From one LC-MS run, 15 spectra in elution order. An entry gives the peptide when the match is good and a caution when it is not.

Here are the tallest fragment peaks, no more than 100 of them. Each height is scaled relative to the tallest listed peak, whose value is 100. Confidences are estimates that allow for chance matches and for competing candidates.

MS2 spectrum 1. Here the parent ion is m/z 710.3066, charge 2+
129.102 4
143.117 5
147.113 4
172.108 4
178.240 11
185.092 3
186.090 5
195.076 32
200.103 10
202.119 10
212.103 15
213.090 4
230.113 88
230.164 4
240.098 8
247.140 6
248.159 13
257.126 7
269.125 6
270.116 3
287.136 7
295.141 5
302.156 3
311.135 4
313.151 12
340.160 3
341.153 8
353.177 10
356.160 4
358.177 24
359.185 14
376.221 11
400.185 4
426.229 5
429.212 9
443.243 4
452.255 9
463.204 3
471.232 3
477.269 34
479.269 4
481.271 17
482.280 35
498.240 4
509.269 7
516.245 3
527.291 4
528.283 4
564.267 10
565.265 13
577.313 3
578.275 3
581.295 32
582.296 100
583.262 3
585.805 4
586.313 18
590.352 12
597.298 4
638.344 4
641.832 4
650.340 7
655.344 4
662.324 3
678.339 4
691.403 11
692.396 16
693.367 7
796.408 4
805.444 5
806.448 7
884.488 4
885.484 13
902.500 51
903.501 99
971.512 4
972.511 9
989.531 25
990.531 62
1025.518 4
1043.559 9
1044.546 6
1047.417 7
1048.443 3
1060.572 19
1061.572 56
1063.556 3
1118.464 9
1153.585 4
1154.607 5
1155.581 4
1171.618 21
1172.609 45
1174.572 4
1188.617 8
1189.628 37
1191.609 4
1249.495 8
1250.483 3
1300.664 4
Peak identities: no assignments
Top candidate: none found

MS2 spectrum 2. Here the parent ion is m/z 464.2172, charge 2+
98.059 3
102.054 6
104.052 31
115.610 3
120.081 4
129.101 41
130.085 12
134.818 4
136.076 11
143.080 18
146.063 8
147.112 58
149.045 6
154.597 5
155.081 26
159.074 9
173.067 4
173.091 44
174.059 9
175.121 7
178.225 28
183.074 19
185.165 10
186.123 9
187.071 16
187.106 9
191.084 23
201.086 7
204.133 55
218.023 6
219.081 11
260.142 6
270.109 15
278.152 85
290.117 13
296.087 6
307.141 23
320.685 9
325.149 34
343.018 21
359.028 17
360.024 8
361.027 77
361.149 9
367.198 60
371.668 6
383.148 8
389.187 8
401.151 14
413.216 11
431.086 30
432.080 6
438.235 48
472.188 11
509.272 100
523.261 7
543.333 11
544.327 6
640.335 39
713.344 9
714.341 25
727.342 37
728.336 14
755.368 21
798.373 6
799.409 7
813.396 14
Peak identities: {"y1": 147.112, "y2": 204.133, "y3": 367.198, "y4": 438.235, "y5": 509.272, "y7": 727.342, "y8": 798.373, "b2": 201.086, "y1-H2O": 129.101, "y1-NH3": 130.085, "y2-H2O": 186.123, "y2-NH3": 187.106, "b2-H2O": 183.074, "b3-H2O": 270.109, "b4-H2O": 401.151, "b5-H2O": 472.188, "a1": 102.054, "a2": 173.091, "int(AA)": 143.080, "int(AS)": 159.074, "int(SM-CO)": 191.084, "int(SM)": 219.081, "int(ASM)": 290.117, "M immonium": 104.052, "Y immonium": 136.076}
Top candidate: EASMAAYGK
How sure: firm, 99%
Modifications: none
Chemical formula: C39H62N10O14S
Precursor mass error: +3.3 ppm

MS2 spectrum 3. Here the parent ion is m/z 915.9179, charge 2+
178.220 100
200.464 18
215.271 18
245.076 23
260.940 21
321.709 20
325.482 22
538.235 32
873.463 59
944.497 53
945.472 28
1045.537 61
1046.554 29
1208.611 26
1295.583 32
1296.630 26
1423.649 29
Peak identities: {"y9": 873.463, "y10": 944.497, "y11": 1045.537, "y12": 1208.611, "b2": 245.076}
Top candidate: DEYGASYTAGGATQNAVR
How sure: good, 90%
Modifications: none
Chemical formula: C76H115N23O30
Precursor mass error: +1.8 ppm

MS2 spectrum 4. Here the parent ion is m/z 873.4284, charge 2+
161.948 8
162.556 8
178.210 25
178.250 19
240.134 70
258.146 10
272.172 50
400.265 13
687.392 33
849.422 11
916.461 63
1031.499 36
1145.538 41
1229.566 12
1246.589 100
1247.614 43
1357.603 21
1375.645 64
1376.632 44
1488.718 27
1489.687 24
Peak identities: {"y2": 272.172, "y3": 400.265, "y8": 916.461, "y9": 1031.499, "y10": 1145.538, "y11": 1246.589, "y12": 1375.645, "y13": 1488.718, "b3": 258.146, "y11-NH3": 1229.566, "y12-H2O": 1357.603, "b3-H2O": 240.134}
Top candidate: GTVLETNDGGD[Methyl]SWKPR
How sure: tentative, 60%
Lower-ranked matches: GTVLETNDGGDSWK[Methyl]PR [speculative, 20%]
Same sequence; the site is what is uncertain.

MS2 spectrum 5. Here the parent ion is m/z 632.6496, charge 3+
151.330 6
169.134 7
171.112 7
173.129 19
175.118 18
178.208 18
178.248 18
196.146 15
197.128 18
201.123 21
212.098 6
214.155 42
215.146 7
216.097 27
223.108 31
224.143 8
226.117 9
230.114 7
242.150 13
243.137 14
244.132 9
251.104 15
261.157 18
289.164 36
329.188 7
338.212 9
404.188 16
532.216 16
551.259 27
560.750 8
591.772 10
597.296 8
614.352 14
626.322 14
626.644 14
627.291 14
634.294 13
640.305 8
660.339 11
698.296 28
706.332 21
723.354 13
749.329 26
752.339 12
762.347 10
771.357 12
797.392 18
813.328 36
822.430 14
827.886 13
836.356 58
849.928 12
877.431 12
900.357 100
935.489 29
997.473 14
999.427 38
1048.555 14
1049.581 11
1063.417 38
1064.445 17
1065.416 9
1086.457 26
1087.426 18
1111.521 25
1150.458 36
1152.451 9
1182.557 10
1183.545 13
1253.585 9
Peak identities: {"y2": 261.157, "y6": 660.339, "y7": 797.392, "y9": 997.473, "y10": 1111.521, "y11": 1182.557, "y11 2+": 591.772, "y12": 1253.585, "y12 2+": 627.291, "y14 2+": 706.332, "b2": 242.150, "y2-NH3": 244.132, "y15-NH3 2+": 762.347, "b2-H2O": 224.143, "b3-NH3": 338.212, "b15-H2O 2+": 752.339, "a2": 214.155, "precursor-NH3 3+": 626.644, "int(SAA)": 230.114}
Top candidate: QILESAAANAEHNDGLNK as its M+1 isotope
How sure: firm, 99%
Modifications: none
Chemical formula: C78H127N25O30

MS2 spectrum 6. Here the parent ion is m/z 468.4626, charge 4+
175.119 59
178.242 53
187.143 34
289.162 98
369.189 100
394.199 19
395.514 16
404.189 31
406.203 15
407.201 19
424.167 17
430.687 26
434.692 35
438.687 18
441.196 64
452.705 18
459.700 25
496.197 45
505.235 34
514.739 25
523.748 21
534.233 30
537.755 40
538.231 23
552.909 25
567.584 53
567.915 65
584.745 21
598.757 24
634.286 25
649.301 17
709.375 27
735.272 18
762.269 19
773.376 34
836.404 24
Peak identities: {"y1": 175.119, "y2": 289.162, "y3": 404.189, "y4": 505.235, "y5": 634.286, "y12 3+": 496.197, "y14 3+": 567.584, "b10 2+": 537.755, "y12-NH3 2+": 735.272, "y14 3+ isotope": 567.915}
Top candidate: GITINTAHVEYETDNR + a calcium ion in place of two protons (+37.947 Da) (site open)
How sure: good, 90%

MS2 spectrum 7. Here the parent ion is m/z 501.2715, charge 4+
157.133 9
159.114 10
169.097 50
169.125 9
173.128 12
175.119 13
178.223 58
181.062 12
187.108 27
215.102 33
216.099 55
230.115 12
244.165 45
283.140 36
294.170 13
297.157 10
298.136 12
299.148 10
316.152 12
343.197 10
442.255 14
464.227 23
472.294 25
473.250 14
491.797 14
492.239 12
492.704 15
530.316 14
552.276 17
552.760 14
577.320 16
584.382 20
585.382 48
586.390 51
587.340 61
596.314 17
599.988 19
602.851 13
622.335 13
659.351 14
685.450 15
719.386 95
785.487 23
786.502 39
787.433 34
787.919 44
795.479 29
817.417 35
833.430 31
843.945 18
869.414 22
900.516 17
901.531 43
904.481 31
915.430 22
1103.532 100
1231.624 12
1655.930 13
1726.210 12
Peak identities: {"y1": 175.119, "y4": 464.227, "y5": 577.320, "y7": 869.414, "y9": 1103.532, "y9 2+": 552.276, "y10": 1231.624, "y15 2+": 843.945, "b2": 187.108, "b2-H2O": 169.097, "b3-H2O": 297.157, "b3-NH3": 298.136, "b12-H2O 2+": 622.335, "a2": 159.114, "int(GAT)": 230.115, "int(IGAT)": 343.197}
Top candidate: VSQIGATLKPHEYIGMTR as its M+1 isotope
How sure: good, 90%
Modifications: none
Chemical formula: C88H145N25O26S

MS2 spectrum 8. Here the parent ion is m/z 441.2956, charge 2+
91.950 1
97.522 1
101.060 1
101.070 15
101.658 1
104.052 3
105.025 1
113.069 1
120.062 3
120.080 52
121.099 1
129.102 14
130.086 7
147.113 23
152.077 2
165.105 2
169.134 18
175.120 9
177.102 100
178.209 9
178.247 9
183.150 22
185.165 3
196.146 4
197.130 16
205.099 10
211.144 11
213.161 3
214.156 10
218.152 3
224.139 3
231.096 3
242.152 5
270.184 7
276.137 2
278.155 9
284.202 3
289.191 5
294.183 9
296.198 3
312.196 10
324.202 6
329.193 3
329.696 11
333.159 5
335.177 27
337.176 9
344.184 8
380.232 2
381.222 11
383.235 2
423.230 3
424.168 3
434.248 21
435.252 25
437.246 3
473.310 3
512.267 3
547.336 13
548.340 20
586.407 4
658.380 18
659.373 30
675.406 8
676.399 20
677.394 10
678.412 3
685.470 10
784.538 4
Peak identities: {"y1": 147.113, "y2": 218.152, "y3": 289.191, "y5": 473.310, "y6": 586.407, "y7": 685.470, "y8": 784.538, "b2": 197.130, "b3": 296.198, "y1-H2O": 129.102, "y1-NH3": 130.086, "a2": 169.134}
Top candidate: PVVIALAAK
How sure: good, 90%
Modifications: none
Chemical formula: C42H76N10O10
Precursor mass error: +2.3 ppm

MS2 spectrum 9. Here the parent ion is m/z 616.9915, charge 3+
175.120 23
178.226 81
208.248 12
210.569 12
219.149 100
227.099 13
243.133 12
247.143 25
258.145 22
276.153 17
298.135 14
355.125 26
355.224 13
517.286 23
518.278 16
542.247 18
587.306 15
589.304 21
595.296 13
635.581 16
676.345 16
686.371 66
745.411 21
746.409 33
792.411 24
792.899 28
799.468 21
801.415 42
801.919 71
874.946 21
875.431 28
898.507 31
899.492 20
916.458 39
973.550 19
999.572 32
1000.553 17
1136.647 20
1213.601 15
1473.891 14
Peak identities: {"y2": 276.153, "y6": 686.371, "y7": 799.468, "y8": 898.507, "y9": 999.572, "y10": 1136.647, "y14 2+": 801.415, "y15 2+": 874.946, "b2": 247.143, "y2-H2O": 258.145, "y14-H2O 2+": 792.411, "y14-NH3 2+": 792.899, "a2": 219.149, "int(LE)": 243.133, "y14 2+ isotope": 801.919}
Top candidate: VFSYTNHTVLPEALEK as its M+1 isotope
How sure: firm, 99%
Modifications: none
Chemical formula: C85H130N20O26

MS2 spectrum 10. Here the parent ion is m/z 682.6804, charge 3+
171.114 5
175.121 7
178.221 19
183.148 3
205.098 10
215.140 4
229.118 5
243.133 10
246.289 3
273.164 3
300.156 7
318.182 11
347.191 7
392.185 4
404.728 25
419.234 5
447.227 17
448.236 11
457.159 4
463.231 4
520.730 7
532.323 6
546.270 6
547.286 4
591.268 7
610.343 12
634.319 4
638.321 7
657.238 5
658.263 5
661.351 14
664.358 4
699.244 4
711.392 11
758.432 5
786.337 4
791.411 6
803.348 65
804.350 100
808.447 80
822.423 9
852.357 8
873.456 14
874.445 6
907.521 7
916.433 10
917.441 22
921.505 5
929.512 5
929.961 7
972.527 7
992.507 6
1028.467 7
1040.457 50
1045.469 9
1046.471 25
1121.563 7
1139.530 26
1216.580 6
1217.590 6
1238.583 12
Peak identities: {"y1": 175.121, "y5": 610.343, "y6": 711.392, "y7": 808.447, "y7 2+": 404.728, "y8": 907.521, "b7": 699.244, "b10": 1040.457, "b11": 1139.530, "b12": 1238.583, "y6-H2O 2+": 347.191, "y7-NH3": 791.411}
Top candidate: STTGSQDILDVVPTGIHQR and a sodium ion in place of a proton (+21.982 Da), position not fixed by the fragments
How sure: tentative, 40%

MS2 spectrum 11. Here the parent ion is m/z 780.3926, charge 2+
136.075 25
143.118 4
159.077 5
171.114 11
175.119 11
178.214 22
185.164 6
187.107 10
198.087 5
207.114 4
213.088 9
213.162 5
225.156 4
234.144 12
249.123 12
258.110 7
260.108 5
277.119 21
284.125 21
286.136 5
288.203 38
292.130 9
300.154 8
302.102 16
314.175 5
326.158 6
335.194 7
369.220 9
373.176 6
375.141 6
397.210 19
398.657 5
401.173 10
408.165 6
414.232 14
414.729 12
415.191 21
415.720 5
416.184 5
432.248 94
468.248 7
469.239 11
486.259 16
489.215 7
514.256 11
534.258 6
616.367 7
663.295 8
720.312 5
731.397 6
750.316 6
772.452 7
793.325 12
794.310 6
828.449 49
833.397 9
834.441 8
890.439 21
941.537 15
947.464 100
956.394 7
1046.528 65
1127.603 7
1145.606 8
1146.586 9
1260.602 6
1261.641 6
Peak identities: {"y1": 175.119, "y2": 288.203, "y8": 890.439, "y9": 947.464, "y10": 1046.528, "y11": 1145.606, "y12": 1260.602, "b2": 171.114, "b3": 300.154, "b4": 415.191, "b5": 514.256, "y11-H2O": 1127.603, "a2": 143.118, "a5": 486.259}
Top candidate: LGEDVVGGGLEMDLR
How sure: firm, 99%
Modifications: none
Chemical formula: C65H110N18O24S
Precursor mass error: +2.9 ppm

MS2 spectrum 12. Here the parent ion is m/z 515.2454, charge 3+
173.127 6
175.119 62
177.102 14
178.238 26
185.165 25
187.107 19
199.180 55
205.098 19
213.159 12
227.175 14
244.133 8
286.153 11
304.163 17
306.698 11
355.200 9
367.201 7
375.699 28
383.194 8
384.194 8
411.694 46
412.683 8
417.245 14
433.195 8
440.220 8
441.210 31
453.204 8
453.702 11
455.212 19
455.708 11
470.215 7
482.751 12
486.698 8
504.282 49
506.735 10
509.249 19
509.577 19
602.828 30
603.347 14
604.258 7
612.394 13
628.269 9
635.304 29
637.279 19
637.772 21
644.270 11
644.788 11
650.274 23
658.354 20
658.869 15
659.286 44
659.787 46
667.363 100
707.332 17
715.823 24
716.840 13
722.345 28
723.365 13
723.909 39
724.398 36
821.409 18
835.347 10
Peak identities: {"y1": 175.119, "y2": 304.163, "y3": 417.245, "y4": 504.282, "y6": 722.345, "y8 2+": 486.698, "y11 2+": 659.286, "y12 2+": 715.823, "b2": 227.175, "y2-H2O": 286.153, "y4-NH3 2+": 244.133, "y11-H2O 2+": 650.274, "a2": 199.180, "precursor-H2O 3+": 509.249, "precursor-NH3 3+": 509.577, "y11 2+ isotope": 659.787}
Top candidate: LILTMPDSMSIER with a calcium ion in place of two protons (+37.947 Da) (unlocalised)
How sure: good, 90%

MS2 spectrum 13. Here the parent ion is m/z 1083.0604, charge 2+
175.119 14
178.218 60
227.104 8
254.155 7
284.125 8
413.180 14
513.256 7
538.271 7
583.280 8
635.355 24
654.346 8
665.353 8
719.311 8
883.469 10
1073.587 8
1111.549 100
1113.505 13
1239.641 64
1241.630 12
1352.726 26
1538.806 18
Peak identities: {"y1": 175.119, "y5": 635.355, "y9": 1111.549, "y10": 1239.641, "y11": 1352.726, "y12": 1538.806, "b3-H2O": 254.155, "int(PE)": 227.104, "int(GPE)": 284.125, "int(PEW)": 413.180}
Top candidate: LSAAGPEWIKPYTDLEFAR as its M+1 isotope
How sure: good, 90%
Modifications: none
Chemical formula: C101H150N24O29

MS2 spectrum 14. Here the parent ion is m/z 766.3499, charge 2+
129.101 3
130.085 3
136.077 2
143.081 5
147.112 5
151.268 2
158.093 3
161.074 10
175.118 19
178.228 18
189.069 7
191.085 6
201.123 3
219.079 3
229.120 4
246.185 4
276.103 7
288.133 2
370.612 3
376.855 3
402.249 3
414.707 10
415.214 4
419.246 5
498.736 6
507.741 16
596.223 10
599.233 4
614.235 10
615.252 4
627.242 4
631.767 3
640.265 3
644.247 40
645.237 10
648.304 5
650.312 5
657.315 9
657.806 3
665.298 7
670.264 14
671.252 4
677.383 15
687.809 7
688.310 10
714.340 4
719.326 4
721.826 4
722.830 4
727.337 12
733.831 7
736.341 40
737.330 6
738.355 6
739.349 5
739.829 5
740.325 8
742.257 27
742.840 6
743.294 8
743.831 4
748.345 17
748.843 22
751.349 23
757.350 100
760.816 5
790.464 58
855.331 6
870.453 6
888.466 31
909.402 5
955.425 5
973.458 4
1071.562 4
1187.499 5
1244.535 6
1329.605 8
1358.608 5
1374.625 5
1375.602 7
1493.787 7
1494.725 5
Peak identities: {"y1": 175.118, "y4": 402.249, "y7": 677.383, "y8": 790.464, "y13 2+": 657.315, "y14 2+": 722.830, "b2": 219.079, "b3": 276.103, "b7": 742.257, "b8": 855.331, "b12": 1187.499, "y1-NH3": 158.093, "y9-NH3": 888.466, "y13-H2O 2+": 648.304, "a2": 191.085, "precursor-H2O 2+": 757.350}
Top candidate: SMGLEADLGAFGGIR + a calcium ion in place of two protons (+37.947 Da) (site open)
How sure: good, 90%

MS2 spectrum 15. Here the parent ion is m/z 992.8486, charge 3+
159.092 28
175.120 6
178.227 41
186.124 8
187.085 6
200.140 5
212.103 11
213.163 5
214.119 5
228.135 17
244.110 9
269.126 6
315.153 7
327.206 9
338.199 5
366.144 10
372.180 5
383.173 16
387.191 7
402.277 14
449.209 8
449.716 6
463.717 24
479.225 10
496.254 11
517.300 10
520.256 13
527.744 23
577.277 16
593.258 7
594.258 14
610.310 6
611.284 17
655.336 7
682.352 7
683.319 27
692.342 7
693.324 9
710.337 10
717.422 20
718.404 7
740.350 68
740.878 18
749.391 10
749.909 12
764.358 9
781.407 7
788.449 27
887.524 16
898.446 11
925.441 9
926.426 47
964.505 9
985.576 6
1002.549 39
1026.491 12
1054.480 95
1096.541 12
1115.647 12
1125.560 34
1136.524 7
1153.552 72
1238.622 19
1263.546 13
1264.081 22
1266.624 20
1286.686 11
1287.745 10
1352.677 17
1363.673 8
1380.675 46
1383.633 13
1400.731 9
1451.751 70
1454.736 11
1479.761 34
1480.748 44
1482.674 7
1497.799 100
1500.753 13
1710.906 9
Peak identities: no assignments
Top candidate: unidentified

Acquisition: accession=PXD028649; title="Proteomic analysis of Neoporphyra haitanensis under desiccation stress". The material is from Pyropia haitanensis. The study asks how the intertidal red alga Neoporphyra haitanensis responds at the protein level to desiccation and rehydration cycling. Thalli were air-dried to set relative water contents and then rehydrated. These runs compare fully hydrated thalli with thalli dried to 5% relative water content, using label-free proteomics. The sample: material: thalli; treatment: desiccation to 5% relative water content. The digest was prepared with trypsin. Spectra were acquired by HCD fragmentation; the instrument was Orbitrap Fusion Lumos.